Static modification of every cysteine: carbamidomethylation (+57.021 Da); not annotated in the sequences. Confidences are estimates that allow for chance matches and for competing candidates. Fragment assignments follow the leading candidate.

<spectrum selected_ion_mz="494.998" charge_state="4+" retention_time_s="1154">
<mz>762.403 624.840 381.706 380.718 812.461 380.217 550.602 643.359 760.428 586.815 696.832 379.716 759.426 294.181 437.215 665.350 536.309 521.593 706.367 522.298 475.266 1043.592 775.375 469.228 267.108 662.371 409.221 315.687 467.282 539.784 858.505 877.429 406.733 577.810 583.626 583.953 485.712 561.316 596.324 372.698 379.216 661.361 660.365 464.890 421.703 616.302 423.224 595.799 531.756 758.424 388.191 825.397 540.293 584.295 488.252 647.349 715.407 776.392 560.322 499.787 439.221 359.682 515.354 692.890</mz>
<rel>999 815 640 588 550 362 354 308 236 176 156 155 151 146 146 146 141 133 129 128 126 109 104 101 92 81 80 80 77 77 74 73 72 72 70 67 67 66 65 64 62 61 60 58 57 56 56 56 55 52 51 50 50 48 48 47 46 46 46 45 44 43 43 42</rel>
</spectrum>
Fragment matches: y5 2+ 315.687, y12 3+ 464.890, y14 3+ 521.593, y9 2+ 531.756, y15 3+ 550.602, y16 3+ 583.626, y10 2+ 595.799, y12 2+ 696.832, y15 2+ 825.397
Top candidate: EVVSGLSDKDMADADRLR
Match probability: 0.90
Mods: none; Molecular formula: C80H137N25O31S; Share of listed intensity explained: 11%; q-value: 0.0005; Source protein: Lysine--tRNA ligase (lysS, Q1D380); Measured neutral mass: 1975.963 Da

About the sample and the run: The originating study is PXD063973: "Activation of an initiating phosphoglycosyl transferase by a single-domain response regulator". The sample is from Myxococcus xanthus DK 1622. Recorded for this sample: strain: DK1622 background; material: cells. Peptides were generated by digestion with trypsin. Mass spectrometer Orbitrap Exploris 480, fragmentation HCD.